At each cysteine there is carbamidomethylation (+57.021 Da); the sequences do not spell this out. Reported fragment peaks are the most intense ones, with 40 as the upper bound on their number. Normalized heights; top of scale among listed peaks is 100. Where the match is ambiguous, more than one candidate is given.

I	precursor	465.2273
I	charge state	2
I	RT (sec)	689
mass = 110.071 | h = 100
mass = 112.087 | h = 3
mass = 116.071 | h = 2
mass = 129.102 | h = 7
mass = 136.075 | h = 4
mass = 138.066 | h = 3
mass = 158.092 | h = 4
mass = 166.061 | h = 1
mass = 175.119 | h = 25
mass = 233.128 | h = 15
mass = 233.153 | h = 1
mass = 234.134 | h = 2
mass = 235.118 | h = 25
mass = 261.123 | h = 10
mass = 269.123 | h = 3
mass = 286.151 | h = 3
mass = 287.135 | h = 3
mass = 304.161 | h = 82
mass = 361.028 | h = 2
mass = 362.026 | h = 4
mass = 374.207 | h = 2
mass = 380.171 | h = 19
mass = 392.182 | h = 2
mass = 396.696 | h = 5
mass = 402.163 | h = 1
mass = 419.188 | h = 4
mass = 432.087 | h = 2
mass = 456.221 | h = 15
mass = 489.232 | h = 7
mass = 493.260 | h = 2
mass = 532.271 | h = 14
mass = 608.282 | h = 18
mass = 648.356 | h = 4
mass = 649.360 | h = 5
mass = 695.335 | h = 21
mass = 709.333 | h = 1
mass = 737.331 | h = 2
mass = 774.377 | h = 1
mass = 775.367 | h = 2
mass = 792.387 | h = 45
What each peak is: 175.119 y1, 304.161 y2, 419.188 y3, 532.271 y4, 695.335 y5, 792.387 y6, 396.696 y6++, 235.118 b2, 158.092 y1-NH3, 286.151 y2-H2O, 287.135 y2-NH3, 402.163 y3-NH3, 774.377 y6-H2O, 775.367 y6-NH3, 380.171 b3-H2O, 493.260 b4-H2O, 608.282 b5-H2O, 737.331 b6-H2O, 456.221 precursor-H2O++, 233.128 internal PY-CO, 261.123 internal PY, 374.207 internal PYL, 392.182 internal YLD, 489.232 internal PYLD, 110.071 immonium H, 112.087 immonium R-NH3, 136.075 immonium Y
What it could be:
- HPYLDER: very high
Calculated monoisotopic mass: 928.4403 Da
Precursor mass error: -0.3 ppm
Matched intensity: 92%
Cleavages seen: 6 of 6
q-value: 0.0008
Precursor neutral mass: 928.440 Da
Stretches of unproven order: none

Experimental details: Protease used: trypsin. Which instrument and fragmentation? Q Exactive and HCD.